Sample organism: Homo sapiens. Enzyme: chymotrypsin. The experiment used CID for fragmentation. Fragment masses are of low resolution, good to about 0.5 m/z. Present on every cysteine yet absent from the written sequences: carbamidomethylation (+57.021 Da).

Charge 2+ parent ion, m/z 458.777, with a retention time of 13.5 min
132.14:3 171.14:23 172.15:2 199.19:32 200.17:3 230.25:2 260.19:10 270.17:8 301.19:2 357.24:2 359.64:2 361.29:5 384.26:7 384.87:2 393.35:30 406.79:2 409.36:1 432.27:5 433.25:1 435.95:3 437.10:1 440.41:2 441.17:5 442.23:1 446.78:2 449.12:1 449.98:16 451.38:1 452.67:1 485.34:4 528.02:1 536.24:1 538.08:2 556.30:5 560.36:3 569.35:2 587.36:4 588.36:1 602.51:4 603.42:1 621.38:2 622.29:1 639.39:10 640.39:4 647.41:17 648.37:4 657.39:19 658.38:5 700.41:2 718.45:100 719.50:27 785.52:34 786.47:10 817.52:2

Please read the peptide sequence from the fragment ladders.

Precursor neutral mass is 915.539 Da (m/z 458.777, charge state 2+).

With water plus a proton (19.018) as the starting point, the y ladder from the C-terminus reads:
y1 132.14: +113.12 = L/I
y2 260.19: +128.05 = K/Q
y3 361.29: +101.10 = T
y4 432.27: +70.98 = A
y5 560.36: +128.09 = K/Q
y6 647.41: +87.05 = S
y7 718.45: +71.04 = A
y8 817.52: +99.07 = V
Remainder from the last y ion to MH+: 99.03 = V

Starting from a proton (1.007), the b series reads from the N-terminus:
b2 199.19: +198.18 = a mass that would fit P + T, or V + V
b3 270.17: +70.98 = A
b4 357.24: +87.07 = S
b5 485.34: +128.10 = K/Q
b6 556.30: +70.96 = A
b7 657.39: +101.09 = T
b8 785.52: +128.13 = K/Q
Spacing between the final b ion and MH+ minus water: 113.02 = L/I

VVASQATKL, calculated mass 915.539 Da, is the peptide that was matched. The mass differences alone cannot distinguish L from I or K from Q.

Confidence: 0.99
Peak labels:
132.14: y(1)
171.14: a(2)
199.19: b(2)
260.19: y(2)
270.17: b(3)
357.24: b(4)
361.29: y(3)
393.35: b(8)^2
432.27: y(4)
433.25: y(4) 13C
449.98: precursor-18^2
485.34: b(5)
556.30: b(6)
560.36: y(5)
639.39: b(7)-18
647.41: y(6)
648.37: y(6) 13C
657.39: b(7)
658.38: b(7) 13C
718.45: y(7)
719.50: y(7) 13C
785.52: b(8)
786.47: b(8) 13C
817.52: y(8)